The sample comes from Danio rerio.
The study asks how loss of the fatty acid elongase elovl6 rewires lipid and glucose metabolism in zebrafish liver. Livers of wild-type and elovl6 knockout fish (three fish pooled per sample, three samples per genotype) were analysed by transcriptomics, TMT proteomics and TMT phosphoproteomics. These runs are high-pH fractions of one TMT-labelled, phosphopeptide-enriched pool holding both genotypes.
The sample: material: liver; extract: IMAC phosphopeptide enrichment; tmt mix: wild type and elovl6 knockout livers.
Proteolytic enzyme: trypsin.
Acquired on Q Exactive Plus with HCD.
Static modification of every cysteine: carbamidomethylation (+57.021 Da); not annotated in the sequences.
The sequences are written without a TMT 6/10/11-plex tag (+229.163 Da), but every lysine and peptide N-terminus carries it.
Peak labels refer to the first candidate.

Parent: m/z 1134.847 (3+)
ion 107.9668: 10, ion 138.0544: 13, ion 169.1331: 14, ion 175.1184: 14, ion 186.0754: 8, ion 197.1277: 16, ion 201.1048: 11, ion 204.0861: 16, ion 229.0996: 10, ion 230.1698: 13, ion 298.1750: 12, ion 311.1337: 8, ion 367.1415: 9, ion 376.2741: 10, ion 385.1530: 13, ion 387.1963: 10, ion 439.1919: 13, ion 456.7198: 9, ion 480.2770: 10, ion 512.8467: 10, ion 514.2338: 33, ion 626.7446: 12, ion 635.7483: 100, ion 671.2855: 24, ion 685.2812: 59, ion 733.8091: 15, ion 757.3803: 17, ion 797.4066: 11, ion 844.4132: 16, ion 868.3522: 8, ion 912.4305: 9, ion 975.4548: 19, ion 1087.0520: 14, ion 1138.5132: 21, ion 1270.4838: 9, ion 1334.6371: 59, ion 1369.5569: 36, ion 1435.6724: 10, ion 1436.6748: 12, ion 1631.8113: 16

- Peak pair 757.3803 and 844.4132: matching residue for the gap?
  A residue mass of 87.0320, that of serine (S), matches the observed gap of 87.0329.

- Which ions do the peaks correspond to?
  175.12 = y1, 387.20 = y3, 757.38 = y7, 844.41 = y8, 975.45 = y9, 1138.51 = y10, 1334.64 = y12, 1435.67 = y13, 1631.81 = y15, 797.41 = b5, 912.43 = b6, 456.72 = b6 2+, 514.23 = b7 2+, 1270.48 = b8, 635.75 = b8 2+, 1369.56 = b9, 685.28 = b9 2+, 733.81 = b10 2+, 626.74 = b8-H2O 2+, 169.13 = internal VP-CO, 197.13 = internal VP, 201.10 = internal PM-CO, 229.10 = internal PM, 298.18 = internal PVT, 230.17 = intact tag, 1436.67 = y13 iso1

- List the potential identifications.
  TQSNHDDY(+79.97)VPMSSPVTPVYMSPTATPDR
Chance of being right: 99%